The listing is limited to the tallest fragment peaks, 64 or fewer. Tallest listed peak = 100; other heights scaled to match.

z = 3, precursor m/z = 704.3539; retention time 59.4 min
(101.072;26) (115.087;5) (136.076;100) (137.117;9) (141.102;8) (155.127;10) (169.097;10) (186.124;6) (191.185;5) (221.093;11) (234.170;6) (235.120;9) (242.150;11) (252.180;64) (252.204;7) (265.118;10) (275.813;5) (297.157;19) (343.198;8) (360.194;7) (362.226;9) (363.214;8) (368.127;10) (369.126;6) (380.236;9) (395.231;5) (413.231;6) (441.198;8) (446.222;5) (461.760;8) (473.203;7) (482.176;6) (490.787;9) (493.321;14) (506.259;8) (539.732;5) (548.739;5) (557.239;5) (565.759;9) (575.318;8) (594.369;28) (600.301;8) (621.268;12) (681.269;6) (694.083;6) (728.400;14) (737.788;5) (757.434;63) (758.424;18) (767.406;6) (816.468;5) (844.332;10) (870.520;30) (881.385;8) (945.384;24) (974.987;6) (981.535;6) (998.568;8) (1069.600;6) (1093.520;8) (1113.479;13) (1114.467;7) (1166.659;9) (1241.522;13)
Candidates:
1. YGM(ox)NPHQTPAQLYTLQPK(+8) - 99%
Molecular formula: C88[13C]6H143N23[15N]2O28S
Share of listed intensity explained: 78%
Backbone bonds with an ion: 14 of 17
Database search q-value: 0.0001
Neutral mass: 2110.040 Da
Fragment matches:
(101.072;26)[immonium Q] (115.087;5)[?] (136.076;100)[immonium Y] (137.117;9)[y1-H2O] (141.102;8)[int PA-CO] (155.127;10)[y1] (169.097;10)[int PA] (186.124;6)[?] (191.185;5)[?] (221.093;11)[b2] (234.170;6)[y2-H2O] (235.120;9)[int PH] (242.150;11)[int QL] (252.180;64)[y2] (252.204;7)[?] (265.118;10)[int YT] (275.813;5)[?] (297.157;19)[int PAQ] (343.198;8)[int TLQ] (360.194;7)[?] (362.226;9)[y3-H2O] (363.214;8)[y3-NH3] (368.127;10)[b3] (369.126;6)[?] (380.236;9)[y3] (395.231;5)[?] (413.231;6)[?] (441.198;8)[?] (446.222;5)[?] (461.760;8)[?] (473.203;7)[b8^2+] (482.176;6)[b4] (490.787;9)[y8-H2O^2+] (493.321;14)[y4] (506.259;8)[int QLYT] (539.732;5)[?] (548.739;5)[b10-NH3^2+] (557.239;5)[b10^2+] (565.759;9)[?] (575.318;8)[y10-NH3^2+] (594.369;28)[y5] (600.301;8)[?] (621.268;12)[b11^2+] (681.269;6)[?] (694.083;6)[?] (728.400;14)[?] (737.788;5)[?] (757.434;63)[y6] (758.424;18)[?] (767.406;6)[?] (816.468;5)[?] (844.332;10)[b7] (870.520;30)[y7] (881.385;8)[b8-CH4SO] (945.384;24)[b8] (974.987;6)[?] (981.535;6)[y8-NH3] (998.568;8)[y8] (1069.600;6)[y9] (1093.520;8)[?] (1113.479;13)[b10] (1114.467;7)[?] (1166.659;9)[y10] (1241.522;13)[b11]

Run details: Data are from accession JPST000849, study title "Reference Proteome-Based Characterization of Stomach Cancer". Taxon: Homo sapiens. Peptides were generated by digestion with trypsin. Data were collected with HCD fragmentation on Q Exactive.